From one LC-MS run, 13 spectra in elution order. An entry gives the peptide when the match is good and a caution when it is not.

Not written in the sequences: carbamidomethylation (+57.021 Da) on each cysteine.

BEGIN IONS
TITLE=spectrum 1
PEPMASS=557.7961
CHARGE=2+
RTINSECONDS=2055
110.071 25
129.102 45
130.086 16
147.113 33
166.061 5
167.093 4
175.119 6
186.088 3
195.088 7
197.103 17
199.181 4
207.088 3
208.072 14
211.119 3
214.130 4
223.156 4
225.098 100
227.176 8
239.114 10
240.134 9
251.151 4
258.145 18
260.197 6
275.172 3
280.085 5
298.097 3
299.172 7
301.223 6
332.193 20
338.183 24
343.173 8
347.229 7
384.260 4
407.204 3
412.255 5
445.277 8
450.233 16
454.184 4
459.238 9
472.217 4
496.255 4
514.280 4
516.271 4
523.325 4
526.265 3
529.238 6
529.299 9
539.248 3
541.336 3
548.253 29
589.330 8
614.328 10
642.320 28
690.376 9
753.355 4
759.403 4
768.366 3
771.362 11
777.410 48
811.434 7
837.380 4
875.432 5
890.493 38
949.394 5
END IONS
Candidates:
1) SHISTGGGASLK	99%
Share of listed intensity explained: 58%
Neutral mass: 1113.578 Da
Fragment annotation: 110.071 -> immonium H | 129.102 -> y1-H2O | 130.086 -> y1-NH3 | 147.113 -> y1 | 186.088 -> int GGA | 197.103 -> a2 | 207.088 -> b2-H2O | 223.156 -> int HI-CO | 225.098 -> b2 | 251.151 -> int HI | 258.145 -> y6-NH3++ | 260.197 -> y2 | 338.183 -> b3 | 347.229 -> y3 | 407.204 -> b4-H2O | 514.280 -> y11++ | 526.265 -> b5 | 589.330 -> y7 | 690.376 -> y8 | 759.403 -> y9-H2O | 768.366 -> b9 | 777.410 -> y9 | 837.380 -> b10-H2O | 890.493 -> y10

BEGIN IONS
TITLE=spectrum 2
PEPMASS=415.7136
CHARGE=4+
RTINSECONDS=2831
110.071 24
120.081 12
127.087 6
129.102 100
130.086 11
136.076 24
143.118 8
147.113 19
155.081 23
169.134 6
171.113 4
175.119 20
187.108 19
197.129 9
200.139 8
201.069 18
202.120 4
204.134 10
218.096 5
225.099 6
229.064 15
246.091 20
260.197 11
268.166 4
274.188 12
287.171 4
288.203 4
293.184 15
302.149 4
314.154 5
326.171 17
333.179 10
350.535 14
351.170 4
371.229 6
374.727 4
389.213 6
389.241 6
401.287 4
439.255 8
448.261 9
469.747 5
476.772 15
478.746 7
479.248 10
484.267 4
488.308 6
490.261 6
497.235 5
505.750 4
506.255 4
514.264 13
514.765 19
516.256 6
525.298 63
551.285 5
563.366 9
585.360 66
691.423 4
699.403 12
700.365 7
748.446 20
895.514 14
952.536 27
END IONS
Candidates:
1) PGIYGAYHHITVM(+15.99)GK	95%
Share of listed intensity explained: 31%
Neutral mass: 1658.825 Da
Fragment annotation: 110.071 -> immonium H | 127.087 -> a2 | 129.102 -> y1-H2O | 130.086 -> y1-NH3 | 136.076 -> immonium Y | 147.113 -> y1 | 155.081 -> b2 | 187.108 -> y2-NH3 | 204.134 -> y2 | 268.166 -> b3 | 287.171 -> y3-CH4SO | 351.170 -> y3 | 469.747 -> y8++ | 551.285 -> y5

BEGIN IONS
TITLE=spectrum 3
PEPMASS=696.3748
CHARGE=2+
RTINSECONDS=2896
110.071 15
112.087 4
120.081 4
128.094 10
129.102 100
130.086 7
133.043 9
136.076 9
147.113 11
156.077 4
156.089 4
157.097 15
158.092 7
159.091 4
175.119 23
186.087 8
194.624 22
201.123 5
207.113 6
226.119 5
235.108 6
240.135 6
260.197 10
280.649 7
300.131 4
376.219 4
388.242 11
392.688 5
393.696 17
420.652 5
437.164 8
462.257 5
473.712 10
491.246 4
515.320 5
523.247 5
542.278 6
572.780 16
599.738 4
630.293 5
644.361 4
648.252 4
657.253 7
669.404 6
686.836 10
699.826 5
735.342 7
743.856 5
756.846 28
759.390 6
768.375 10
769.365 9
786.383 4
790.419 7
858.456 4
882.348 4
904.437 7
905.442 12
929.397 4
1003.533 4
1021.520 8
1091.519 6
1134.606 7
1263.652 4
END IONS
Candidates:
1) KEIYVDEGPTLK	90%
Share of listed intensity explained: 31%
Neutral mass: 1390.735 Da
Fragment annotation: 129.102 -> y1-H2O | 130.086 -> y1-NH3 | 136.076 -> immonium Y | 147.113 -> y1 | 240.135 -> b2-H2O | 260.197 -> y2 | 515.320 -> y5 | 644.361 -> y6 | 759.390 -> y7 | 858.456 -> y8 | 1021.520 -> y9 | 1134.606 -> y10 | 1263.652 -> y11

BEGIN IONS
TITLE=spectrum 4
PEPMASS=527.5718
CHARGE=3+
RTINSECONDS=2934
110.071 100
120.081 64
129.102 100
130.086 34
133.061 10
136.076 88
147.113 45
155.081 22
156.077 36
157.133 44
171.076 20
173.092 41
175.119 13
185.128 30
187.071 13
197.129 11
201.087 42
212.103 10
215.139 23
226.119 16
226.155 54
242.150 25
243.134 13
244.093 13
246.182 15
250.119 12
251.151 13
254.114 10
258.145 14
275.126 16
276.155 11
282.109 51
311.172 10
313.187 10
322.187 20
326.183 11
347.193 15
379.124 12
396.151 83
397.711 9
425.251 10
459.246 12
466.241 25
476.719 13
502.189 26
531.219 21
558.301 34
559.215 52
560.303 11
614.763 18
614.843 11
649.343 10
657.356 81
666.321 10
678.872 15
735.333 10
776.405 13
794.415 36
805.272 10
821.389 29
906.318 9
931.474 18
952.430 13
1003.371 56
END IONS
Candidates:
1) AEIEGEMGDSHVGLH	95%
Share of listed intensity explained: 18%
Neutral mass: 1579.694 Da
Fragment annotation: 110.071 -> immonium H | 156.077 -> y1 | 173.092 -> a2 | 201.087 -> b2 | 251.151 -> y2-H2O | 326.183 -> y3 | 425.251 -> y4 | 476.719 -> y9++ | 649.343 -> y6 | 821.389 -> y8 | 952.430 -> y9

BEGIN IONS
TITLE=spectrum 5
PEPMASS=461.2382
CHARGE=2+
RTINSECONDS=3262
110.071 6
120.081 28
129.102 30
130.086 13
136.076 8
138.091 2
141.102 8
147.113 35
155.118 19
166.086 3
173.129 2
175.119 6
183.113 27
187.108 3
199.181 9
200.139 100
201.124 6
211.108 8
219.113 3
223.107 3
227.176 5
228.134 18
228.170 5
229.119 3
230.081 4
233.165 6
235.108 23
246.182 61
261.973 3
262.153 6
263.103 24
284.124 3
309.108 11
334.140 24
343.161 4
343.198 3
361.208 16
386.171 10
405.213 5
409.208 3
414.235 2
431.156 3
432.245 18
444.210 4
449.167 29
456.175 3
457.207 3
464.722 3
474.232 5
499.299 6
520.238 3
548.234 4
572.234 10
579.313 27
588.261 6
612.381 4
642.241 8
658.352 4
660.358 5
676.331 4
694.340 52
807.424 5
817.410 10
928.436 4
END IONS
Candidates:
1) NLDFADVK	99%
Share of listed intensity explained: 70%
Neutral mass: 920.462 Da
Fragment annotation: 120.081 -> immonium F | 129.102 -> y1-H2O | 130.086 -> y1-NH3 | 147.113 -> y1 | 200.139 -> a2 | 201.124 -> int LD-CO | 211.108 -> b2-NH3 | 219.113 -> int FA | 228.134 -> b2 | 228.170 -> y2-H2O | 229.119 -> int LD | 235.108 -> int DF-CO | 246.182 -> y2 | 263.103 -> int DF | 334.140 -> int DFA | 343.161 -> b3 | 343.198 -> y3-H2O | 361.208 -> y3 | 414.235 -> y4-H2O | 432.245 -> y4 | 449.167 -> int DFAD | 579.313 -> y5 | 676.331 -> y6-H2O | 694.340 -> y6 | 807.424 -> y7

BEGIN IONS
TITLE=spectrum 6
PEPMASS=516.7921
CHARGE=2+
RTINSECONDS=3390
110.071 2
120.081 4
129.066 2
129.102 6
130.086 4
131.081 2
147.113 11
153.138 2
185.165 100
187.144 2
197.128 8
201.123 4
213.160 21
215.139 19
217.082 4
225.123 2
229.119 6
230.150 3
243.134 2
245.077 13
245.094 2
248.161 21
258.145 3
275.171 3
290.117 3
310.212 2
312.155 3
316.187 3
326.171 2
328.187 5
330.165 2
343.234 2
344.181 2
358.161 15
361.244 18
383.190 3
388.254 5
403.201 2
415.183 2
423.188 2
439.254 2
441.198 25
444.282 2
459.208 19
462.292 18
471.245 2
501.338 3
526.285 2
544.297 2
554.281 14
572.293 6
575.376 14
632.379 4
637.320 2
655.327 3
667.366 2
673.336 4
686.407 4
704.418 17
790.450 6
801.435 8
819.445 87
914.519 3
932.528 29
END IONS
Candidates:
1) EISAMILQK	90%
Share of listed intensity explained: 13%
Neutral mass: 1031.570 Da
Fragment annotation: 129.102 -> y1-H2O | 130.086 -> y1-NH3 | 147.113 -> y1 | 215.139 -> a2 | 225.123 -> b2-H2O | 243.134 -> b2 | 258.145 -> y2-NH3 | 275.171 -> y2 | 312.155 -> b3-H2O | 330.165 -> b3 | 383.190 -> b4-H2O | 388.254 -> y3 | 501.338 -> y4 | 632.379 -> y5 | 790.450 -> y7

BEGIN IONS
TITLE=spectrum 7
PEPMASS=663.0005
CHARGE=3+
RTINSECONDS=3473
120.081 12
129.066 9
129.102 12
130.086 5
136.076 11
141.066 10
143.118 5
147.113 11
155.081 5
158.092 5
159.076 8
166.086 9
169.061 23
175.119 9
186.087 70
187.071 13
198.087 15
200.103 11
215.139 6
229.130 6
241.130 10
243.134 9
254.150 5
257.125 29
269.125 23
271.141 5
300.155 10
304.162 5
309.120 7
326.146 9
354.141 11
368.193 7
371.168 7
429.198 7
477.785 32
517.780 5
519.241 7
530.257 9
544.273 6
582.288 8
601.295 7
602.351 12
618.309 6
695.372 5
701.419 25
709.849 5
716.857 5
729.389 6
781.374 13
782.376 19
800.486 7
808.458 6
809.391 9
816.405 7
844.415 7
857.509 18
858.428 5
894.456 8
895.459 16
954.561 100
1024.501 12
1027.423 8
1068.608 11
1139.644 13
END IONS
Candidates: not identified
Neutral mass: 1985.980 Da

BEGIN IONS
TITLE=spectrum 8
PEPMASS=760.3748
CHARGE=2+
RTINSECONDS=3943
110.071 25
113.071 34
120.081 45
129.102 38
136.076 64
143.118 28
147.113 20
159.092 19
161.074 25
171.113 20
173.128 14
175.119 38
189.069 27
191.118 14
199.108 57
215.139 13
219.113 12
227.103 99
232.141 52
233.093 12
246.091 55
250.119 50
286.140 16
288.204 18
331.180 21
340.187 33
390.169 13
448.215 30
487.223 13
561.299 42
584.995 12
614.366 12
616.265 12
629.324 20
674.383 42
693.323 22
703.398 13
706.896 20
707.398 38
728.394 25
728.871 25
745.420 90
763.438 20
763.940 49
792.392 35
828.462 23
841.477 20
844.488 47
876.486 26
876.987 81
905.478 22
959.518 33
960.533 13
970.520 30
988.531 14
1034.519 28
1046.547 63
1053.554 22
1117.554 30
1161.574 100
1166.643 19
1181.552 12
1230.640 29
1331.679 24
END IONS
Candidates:
1) GMGLDSDVALLTDGR	99%
Share of listed intensity explained: 36%
Neutral mass: 1518.735 Da
Fragment annotation: 161.074 -> a2 | 175.119 -> y1 | 189.069 -> b2 | 232.141 -> y2 | 246.091 -> b3 | 286.140 -> int GLD | 448.215 -> y4 | 561.299 -> y5 | 629.324 -> y12-NH3++ | 674.383 -> y6 | 728.394 -> y7-NH3 | 745.420 -> y7 | 844.488 -> y8 | 959.518 -> y9 | 1046.547 -> y10 | 1161.574 -> y11 | 1331.679 -> y13

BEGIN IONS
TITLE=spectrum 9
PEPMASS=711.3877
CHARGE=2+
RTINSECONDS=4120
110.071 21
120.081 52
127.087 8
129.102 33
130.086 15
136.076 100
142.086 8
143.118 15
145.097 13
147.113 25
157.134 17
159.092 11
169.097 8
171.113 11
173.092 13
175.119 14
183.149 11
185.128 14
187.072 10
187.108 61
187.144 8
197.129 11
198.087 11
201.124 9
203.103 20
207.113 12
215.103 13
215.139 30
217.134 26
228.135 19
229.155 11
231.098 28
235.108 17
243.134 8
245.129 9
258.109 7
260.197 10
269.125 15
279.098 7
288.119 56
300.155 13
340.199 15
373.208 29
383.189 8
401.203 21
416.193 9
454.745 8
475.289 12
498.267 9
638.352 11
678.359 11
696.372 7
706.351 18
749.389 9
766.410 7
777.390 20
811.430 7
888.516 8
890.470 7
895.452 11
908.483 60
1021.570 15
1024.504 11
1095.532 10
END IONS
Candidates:
1) TEGILPALESAHAL	85%
2) TEGIIPALESAHAI	15%
The sequence fits with Ile and with Leu.
Share of listed intensity explained: 30%
Neutral mass: 1420.761 Da
Fragment annotation for the first candidate: 110.071 -> immonium H | 185.128 -> y2-H2O | 203.103 -> a2 | 231.098 -> b2 | 288.119 -> b3 | 300.155 -> int EGI | 340.199 -> y3 | 373.208 -> a4 | 383.189 -> b4-H2O | 401.203 -> b4 | 454.745 -> y9++ | 498.267 -> y5 | 811.430 -> y8 | 890.470 -> y9-H2O | 908.483 -> y9 | 1021.570 -> y10

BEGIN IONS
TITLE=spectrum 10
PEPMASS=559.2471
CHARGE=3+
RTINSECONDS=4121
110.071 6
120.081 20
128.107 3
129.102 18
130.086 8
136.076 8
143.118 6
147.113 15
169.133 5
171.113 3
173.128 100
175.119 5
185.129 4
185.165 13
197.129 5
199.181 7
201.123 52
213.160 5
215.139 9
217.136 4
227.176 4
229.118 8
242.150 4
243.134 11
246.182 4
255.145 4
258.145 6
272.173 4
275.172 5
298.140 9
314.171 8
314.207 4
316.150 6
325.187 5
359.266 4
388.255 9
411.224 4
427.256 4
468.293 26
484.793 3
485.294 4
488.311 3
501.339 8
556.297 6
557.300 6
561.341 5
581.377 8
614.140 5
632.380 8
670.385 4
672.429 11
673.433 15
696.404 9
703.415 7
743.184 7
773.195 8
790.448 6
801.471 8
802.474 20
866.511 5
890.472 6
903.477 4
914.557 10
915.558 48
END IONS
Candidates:
1) NYSPEEISAMILQK, carrying an iron(III) ion in place of three protons (+52.911 Da) at an undetermined site	40%
2) something else	60%
Neutral mass: 1674.719 Da
Fragment annotation: 129.102 -> y1-H2O | 130.086 -> y1-NH3 | 136.076 -> immonium Y | 147.113 -> y1 | 258.145 -> y2-NH3 | 275.172 -> y2 | 388.255 -> y3 | 501.339 -> y4 | 632.380 -> y5 | 703.415 -> y6 | 773.195 -> b6 | 790.448 -> y7

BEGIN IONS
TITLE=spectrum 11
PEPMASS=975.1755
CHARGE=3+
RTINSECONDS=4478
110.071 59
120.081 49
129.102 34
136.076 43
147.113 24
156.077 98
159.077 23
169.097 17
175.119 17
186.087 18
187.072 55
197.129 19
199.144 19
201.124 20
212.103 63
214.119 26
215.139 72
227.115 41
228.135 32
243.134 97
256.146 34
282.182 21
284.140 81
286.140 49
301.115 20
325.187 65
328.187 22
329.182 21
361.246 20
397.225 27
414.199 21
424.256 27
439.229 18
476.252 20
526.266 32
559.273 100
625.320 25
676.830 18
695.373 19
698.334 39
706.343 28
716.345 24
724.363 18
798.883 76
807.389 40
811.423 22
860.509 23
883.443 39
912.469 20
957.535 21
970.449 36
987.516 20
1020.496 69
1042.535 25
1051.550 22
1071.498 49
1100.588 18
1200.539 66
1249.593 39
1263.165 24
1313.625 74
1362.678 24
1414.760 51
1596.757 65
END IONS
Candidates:
1) DAVNPNLVQTLENTPALIHGGPFANIAH	90%
Share of listed intensity explained: 34%
Neutral mass: 2922.505 Da
Fragment annotation: 110.071 -> immonium H | 120.081 -> immonium F | 156.077 -> y1 | 159.077 -> a2 | 187.072 -> b2 | 212.103 -> int GGP | 227.115 -> y2 | 282.182 -> int PAL | 286.140 -> b3 | 325.187 -> int PNL | 329.182 -> int VQT | 424.256 -> int PNLV | 439.229 -> int NPNL | 724.363 -> b7 | 883.443 -> y9 | 1020.496 -> y10 | 1042.535 -> y20-NH3++ | 1100.588 -> y21++ | 1414.760 -> y14

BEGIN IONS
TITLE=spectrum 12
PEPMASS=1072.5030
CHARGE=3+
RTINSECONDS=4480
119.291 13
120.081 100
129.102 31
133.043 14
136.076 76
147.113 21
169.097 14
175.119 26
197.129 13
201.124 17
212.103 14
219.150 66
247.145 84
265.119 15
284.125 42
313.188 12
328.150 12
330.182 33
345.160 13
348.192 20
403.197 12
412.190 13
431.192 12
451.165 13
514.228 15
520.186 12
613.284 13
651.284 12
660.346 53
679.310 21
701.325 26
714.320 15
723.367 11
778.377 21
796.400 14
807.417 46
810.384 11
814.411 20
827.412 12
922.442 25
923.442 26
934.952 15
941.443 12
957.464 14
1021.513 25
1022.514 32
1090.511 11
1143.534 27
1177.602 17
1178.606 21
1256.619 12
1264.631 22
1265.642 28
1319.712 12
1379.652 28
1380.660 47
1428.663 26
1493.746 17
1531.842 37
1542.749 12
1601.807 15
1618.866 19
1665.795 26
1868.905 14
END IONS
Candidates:
1) VFYPADFTFVCPTELGDLADQYDEFKK	90%
Share of listed intensity explained: 43%
Neutral mass: 3214.487 Da
Fragment annotation: 120.081 -> immonium F | 129.102 -> y1-H2O | 133.043 -> immonium C(cam) | 136.076 -> immonium Y | 147.113 -> y1 | 219.150 -> a2 | 247.145 -> b2 | 284.125 -> int PAD | 328.150 -> int PTE | 330.182 -> int TFV-H2O | 348.192 -> int TFV | 431.192 -> int PADF | 613.284 -> int PTELGD | 679.310 -> int PADFTF | 934.952 -> y16++ | 941.443 -> b8 | 957.464 -> y7 | 1143.534 -> y9 | 1256.619 -> y10 | 1428.663 -> y12 | 1868.905 -> y16

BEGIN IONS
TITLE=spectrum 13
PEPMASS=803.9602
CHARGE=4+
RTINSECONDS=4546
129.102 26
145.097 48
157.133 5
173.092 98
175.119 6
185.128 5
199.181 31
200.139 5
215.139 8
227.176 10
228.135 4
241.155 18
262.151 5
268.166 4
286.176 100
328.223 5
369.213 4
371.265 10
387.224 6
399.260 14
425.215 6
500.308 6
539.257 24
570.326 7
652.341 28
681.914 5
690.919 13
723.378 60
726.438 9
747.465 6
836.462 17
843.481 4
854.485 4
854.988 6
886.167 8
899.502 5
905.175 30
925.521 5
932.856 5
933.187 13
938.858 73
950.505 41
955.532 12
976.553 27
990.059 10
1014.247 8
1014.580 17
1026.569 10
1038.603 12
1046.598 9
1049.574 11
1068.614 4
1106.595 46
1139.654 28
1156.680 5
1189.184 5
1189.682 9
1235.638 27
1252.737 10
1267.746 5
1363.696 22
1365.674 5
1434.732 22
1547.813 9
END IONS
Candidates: none found
Neutral mass: 3211.812 Da

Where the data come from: Protease for the digest: trypsin. Setup: Orbitrap Exploris 480, HCD.